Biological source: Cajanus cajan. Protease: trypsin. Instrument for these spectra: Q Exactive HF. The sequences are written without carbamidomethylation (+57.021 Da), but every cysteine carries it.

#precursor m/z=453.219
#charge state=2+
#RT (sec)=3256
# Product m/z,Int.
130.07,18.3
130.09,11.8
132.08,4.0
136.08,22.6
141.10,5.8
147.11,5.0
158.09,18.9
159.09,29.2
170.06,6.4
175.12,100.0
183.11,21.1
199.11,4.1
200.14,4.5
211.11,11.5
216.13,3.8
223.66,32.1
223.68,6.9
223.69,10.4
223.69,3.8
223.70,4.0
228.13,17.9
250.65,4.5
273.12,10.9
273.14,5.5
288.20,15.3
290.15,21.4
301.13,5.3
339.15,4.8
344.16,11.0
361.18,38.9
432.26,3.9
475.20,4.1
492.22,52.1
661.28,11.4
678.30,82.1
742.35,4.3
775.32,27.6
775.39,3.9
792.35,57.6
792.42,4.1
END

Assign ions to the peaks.
y1 +R = 175.12, y2 +D = 290.15, y3 +A = 361.18, y4 +M = 492.22, y5 +W = 678.30, y6 +N = 792.35, b2 +IN = 228.13, y1-NH3 = 158.09, y2-NH3 = 273.12, y3-NH3 = 344.16, y4-NH3 = 475.20, y5-NH3 = 661.28, y6-NH3 = 775.32, b2-NH3 = 211.11, a2 = 200.14, internal-NW-CO = 273.14, internal-NW = 301.13, Imm-W = 159.09

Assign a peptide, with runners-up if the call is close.
INWMADR
Match probability: 99%
Competing matches: -

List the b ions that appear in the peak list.
b2.

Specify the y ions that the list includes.
y1, y2, y3, y4, y5 and y6.